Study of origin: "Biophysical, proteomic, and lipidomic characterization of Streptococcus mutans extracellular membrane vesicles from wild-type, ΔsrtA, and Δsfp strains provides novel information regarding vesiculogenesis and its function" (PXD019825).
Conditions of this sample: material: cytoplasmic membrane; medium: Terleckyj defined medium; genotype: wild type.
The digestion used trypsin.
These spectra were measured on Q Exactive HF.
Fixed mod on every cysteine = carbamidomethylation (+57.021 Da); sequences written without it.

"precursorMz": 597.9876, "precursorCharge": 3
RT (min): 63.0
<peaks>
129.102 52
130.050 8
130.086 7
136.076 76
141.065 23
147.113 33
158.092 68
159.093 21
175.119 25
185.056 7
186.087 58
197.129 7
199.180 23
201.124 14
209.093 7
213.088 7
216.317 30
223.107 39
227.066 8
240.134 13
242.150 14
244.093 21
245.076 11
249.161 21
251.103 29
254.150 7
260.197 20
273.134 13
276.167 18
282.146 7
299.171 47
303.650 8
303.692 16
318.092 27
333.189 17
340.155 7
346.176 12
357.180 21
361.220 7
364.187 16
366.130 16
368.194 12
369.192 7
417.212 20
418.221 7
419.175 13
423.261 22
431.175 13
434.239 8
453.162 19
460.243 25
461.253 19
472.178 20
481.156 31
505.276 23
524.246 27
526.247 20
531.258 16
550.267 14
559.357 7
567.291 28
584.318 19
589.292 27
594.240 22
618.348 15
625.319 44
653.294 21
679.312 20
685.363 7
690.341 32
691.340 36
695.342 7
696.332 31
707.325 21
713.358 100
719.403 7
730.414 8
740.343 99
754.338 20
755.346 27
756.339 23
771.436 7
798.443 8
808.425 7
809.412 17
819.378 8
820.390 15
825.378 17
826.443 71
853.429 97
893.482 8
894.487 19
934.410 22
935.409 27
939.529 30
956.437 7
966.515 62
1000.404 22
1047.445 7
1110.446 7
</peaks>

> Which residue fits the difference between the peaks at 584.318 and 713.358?
With a residue mass of 129.043, glutamate (E) matches the gap of 129.040.

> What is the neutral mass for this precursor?
1790.941 Da, i.e. (m/z − 1.00728) × 3.

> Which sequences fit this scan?
- KLNNNEILLDSDYIK - 99%

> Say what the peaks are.
| m/z | ion |
|---|---|
| 147.11 | y1+ |
| 260.20 | y2+ |
| 423.26 | y3+ |
| 625.32 | y5+ |
| 740.34 | y6+ |
| 853.43 | y7+ |
| 966.52 | y8+ |
| 584.32 | b5+ |
| 713.36 | b6+ |
| 357.18 | b6++ |
| 826.44 | b7+ |
| 939.53 | b8+ |
| 129.10 | y1-H2O+ |
| 130.09 | y1-NH3+ |
| 567.29 | b5-NH3+ |
| 695.34 | b6-H2O+ |
| 696.33 | b6-NH3+ |
| 808.43 | b7-H2O+ |
| 809.41 | b7-NH3+ |
| 685.36 | a6+ |
| 798.44 | a7+ |
| 318.09 | internal-DSD |
| 366.13 | internal-SDY |
| 431.18 | internal-LDSD |
| 472.18 | internal-NNNE |
| 481.16 | internal-DSDY |
| 136.08 | Imm-Y |

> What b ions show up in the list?
b5, b6, b7 and b8.

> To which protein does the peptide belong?
ABC3 transporter permease C-terminal domain-containing protein (SMU_1365c, Q8DTH6), residues 126 to 140; number of other genes with the same peptide: 1.

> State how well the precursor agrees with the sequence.
Theory gives m/z 597.9878; the error is then -0.3 ppm.

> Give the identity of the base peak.
What appears at m/z 713.358 is b6+, namely the first 6 residues (KLNNNE), charge 1+.